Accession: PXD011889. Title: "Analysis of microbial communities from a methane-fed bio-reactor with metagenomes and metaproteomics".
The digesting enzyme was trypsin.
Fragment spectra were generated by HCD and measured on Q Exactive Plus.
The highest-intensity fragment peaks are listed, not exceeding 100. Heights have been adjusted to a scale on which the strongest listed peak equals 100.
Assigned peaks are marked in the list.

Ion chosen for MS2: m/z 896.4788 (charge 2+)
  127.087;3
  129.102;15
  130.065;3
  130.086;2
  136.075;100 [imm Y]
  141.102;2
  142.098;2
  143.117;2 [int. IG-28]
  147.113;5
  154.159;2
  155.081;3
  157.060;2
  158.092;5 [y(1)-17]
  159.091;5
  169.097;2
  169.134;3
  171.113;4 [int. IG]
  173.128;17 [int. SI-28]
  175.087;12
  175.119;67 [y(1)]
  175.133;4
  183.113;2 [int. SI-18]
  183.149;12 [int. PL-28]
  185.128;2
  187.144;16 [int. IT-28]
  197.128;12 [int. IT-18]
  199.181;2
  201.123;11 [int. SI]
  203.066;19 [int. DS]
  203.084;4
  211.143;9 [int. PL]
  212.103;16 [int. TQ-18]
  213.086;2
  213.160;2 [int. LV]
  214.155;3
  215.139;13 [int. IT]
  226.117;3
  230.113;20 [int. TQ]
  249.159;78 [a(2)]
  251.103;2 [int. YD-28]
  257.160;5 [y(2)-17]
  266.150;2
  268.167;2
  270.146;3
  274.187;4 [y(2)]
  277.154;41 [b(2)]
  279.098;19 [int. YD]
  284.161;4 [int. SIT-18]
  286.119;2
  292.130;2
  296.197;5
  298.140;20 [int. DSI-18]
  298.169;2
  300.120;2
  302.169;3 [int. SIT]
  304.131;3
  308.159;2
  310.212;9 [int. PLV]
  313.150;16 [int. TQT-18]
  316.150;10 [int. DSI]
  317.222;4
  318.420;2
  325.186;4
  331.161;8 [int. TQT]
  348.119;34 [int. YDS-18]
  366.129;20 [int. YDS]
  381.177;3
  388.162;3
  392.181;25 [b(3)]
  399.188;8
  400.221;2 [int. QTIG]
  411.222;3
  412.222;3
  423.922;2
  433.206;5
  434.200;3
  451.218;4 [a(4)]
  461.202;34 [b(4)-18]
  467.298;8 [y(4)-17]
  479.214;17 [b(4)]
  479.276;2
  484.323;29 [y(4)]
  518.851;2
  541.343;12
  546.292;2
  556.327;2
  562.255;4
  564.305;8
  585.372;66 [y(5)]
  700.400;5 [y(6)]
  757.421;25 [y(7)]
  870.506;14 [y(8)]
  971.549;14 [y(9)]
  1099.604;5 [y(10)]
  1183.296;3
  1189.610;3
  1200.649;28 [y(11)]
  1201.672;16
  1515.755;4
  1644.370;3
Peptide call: IYDSITQTIGDTPLVR, 0.99
Modified residues: none; Molecular formula: C79H130N20O27; Backbone bonds with an ion: 13 of 15; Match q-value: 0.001; Protein: cysteine synthase (cysK_2, A0A9W6GXR1); Protein positions: 19-34; Stretches of unproven order: I1-Y2, P13-L14